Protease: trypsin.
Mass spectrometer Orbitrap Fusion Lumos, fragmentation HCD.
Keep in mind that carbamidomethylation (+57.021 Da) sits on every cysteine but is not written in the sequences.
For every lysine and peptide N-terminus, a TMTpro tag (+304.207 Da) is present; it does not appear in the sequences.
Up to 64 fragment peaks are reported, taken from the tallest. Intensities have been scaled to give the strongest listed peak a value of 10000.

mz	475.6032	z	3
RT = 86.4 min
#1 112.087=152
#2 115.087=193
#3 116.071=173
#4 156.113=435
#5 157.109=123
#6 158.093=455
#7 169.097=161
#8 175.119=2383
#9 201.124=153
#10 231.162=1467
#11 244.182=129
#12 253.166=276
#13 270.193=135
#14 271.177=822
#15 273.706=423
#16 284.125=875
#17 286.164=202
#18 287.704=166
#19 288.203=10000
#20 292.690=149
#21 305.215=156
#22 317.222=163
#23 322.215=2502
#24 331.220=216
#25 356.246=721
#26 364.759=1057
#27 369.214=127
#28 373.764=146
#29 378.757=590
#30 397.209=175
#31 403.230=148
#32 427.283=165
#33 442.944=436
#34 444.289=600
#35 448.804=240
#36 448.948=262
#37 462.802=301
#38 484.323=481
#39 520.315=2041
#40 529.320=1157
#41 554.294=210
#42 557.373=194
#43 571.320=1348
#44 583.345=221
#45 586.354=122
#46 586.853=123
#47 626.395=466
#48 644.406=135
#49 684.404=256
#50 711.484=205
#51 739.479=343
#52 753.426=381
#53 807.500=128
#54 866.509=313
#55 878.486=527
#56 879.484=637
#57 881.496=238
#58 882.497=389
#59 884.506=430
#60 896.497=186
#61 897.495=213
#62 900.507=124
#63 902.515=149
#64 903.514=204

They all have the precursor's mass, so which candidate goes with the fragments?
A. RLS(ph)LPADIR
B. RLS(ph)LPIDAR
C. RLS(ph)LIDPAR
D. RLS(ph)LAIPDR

The peptide is RLS(ph)LPADIR (A).

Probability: 99%
Ions assigned: Imm-R-NH3 = 112.087, y1-H2O = 157.109, y1-NH3 = 158.093, int PA = 169.097, y1 = 175.119, b1 2+ = 231.162, y2-H2O = 270.193, y2-NH3 = 271.177, int PAD = 284.125, y5 2+ = 286.164, b2 2+ = 287.704, y2 = 288.203, cleaved tag = 305.215, b3-H3PO4 2+ = 322.215, b4-H3PO4 2+ = 378.757, int LPAD = 397.209, y3 = 403.230, b5-H3PO4 2+ = 427.283, precursor-H3PO4 3+ = 442.944, b6-H3PO4 2+ = 462.802, b7-H3PO4 2+ = 520.315, y5-NH3 = 554.294, b2-NH3 = 557.373, y5 = 571.320, y6 = 684.404, y7-H3PO4 = 753.426, y8-H3PO4 = 866.509